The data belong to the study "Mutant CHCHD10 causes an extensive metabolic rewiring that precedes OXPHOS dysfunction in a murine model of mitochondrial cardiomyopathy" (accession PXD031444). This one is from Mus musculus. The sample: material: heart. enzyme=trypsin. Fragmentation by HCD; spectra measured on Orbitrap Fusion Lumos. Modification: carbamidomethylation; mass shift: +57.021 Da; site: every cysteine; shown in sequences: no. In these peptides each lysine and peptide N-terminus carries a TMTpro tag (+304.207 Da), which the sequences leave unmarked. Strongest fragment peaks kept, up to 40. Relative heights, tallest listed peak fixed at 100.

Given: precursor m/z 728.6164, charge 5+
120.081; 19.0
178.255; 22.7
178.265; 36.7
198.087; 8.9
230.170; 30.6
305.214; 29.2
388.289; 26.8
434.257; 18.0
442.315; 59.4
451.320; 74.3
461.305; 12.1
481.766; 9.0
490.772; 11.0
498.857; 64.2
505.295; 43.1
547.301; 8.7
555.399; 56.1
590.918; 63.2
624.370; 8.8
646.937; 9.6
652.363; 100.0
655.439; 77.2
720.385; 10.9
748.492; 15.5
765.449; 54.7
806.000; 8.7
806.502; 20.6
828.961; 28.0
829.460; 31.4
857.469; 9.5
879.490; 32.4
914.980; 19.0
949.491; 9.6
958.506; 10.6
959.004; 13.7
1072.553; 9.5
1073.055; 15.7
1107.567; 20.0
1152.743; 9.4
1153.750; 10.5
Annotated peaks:
m/z 451.320: y1
m/z 442.315: y2++
m/z 498.857: y3++
m/z 555.399: y4++
m/z 590.918: y5++
m/z 655.439: y6++
m/z 748.492: y8++
m/z 806.000: y9++
m/z 434.257: b1
m/z 505.295: b2
m/z 652.363: b3
m/z 765.449: b4
m/z 879.490: b5
m/z 828.961: b9++
m/z 857.469: b10++
m/z 914.980: b11++
m/z 958.506: b12++
m/z 1072.553: b14++
m/z 949.491: b12-H2O++
m/z 1107.567: b15-NH3++
m/z 624.370: a3
m/z 720.385: int. DKGD
m/z 120.081: imm(F)
m/z 305.214: whole tag
m/z 829.460: b9++ M+1
m/z 959.004: b12++ M+1
m/z 1073.055: b14++ M+1
Ranked matches: {"EAFLNTEDKGDSLDSVEALIKK": 0.99}
Modified residues: only the fixed ones
Chemical formula: C137[13C]28H272N30[15N]8O51
Calculated mass: 3638.0561 Da
Precursor error: -2.9 ppm
Intensity explained: 81%
From protein: Spectrin alpha chain, non-erythrocytic 1 (Sptan1, P16546)
Protein positions: 1465-1486
Protein's organism: Mus musculus
Stretches of unproven order: T6-K9, S15-V16